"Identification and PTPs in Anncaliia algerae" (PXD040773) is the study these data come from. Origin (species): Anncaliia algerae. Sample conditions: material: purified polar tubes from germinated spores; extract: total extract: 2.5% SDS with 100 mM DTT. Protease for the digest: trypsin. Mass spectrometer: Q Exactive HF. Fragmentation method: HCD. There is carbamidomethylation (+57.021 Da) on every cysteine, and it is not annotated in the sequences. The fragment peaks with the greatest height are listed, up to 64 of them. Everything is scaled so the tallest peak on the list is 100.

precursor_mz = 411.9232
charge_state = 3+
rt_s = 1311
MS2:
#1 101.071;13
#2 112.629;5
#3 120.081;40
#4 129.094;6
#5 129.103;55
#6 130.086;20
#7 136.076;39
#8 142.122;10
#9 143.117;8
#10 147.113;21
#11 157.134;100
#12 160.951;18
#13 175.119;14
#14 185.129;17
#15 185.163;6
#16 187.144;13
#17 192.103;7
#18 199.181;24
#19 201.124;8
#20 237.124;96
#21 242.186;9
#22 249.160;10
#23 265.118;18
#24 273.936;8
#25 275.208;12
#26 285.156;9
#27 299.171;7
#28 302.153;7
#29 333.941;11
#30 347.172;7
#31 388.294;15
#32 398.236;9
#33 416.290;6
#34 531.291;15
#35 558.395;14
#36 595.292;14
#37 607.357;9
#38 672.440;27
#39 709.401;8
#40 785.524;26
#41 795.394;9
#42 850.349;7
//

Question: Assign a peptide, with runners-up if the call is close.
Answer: AITYLNAVIKK (confidence 99%)

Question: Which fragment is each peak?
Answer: 129.10 = y(1)-H2O, 130.09 = y(1)-NH3, 136.08 = Y immonium, 147.11 = y(1), 157.13 = a(2), 185.13 = b(2), 275.21 = y(2), 285.16 = internal NAV, 299.17 = internal LNA, 388.29 = y(3), 558.40 = y(5), 672.44 = y(6), 785.52 = y(7)

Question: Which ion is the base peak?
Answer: The ion a(2) accounts for m/z 157.134: the first 2 residues (AI), charge 1+, minus CO.

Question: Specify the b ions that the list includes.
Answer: b2.

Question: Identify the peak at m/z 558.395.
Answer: The signal at m/z 558.395 is annotated y(5): the last 5 residues (AVIKK), charge 1+.

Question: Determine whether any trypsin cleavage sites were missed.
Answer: Yes; the enzyme missed 1, after K10.